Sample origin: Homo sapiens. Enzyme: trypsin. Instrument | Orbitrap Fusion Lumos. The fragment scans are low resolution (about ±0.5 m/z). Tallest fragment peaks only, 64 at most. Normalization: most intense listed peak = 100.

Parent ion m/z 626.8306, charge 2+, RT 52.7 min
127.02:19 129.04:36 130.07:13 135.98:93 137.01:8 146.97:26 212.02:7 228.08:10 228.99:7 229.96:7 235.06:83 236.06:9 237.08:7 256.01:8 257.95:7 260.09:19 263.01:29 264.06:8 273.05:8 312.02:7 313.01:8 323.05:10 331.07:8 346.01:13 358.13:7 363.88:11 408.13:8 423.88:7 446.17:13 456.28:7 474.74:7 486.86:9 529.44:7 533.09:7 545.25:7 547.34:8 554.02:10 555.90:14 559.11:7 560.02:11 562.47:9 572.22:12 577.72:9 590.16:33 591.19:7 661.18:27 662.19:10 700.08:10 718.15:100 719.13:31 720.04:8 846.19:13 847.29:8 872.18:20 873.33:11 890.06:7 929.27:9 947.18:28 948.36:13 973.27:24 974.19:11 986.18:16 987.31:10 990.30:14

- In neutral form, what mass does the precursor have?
  Applying (m/z − 1.00728) × 2 yields 1251.647 Da.

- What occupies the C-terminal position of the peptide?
  It is lysine (K).

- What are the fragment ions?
  146.97 y1 +K; 260.09 y2 +L; 446.17 y4 +GE; 533.09 y5 +S; 590.16 y6 +G; 661.18 y7 +A; 331.07 y7^2+; 718.15 y8 +G; 990.30 y10 +TK[+43.0058]; 263.01 b2 +VY; 129.04 y1-H2O; 346.01 b3-H2O; 846.19 b9-H2O; 235.06 a2; 135.98 imm. Y; 591.19 y6 M+1; 662.19 y7 M+1; 719.13 y8 M+1

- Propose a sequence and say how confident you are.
  VYTK[+43.0058]GAGSGELK
Confidence: 90%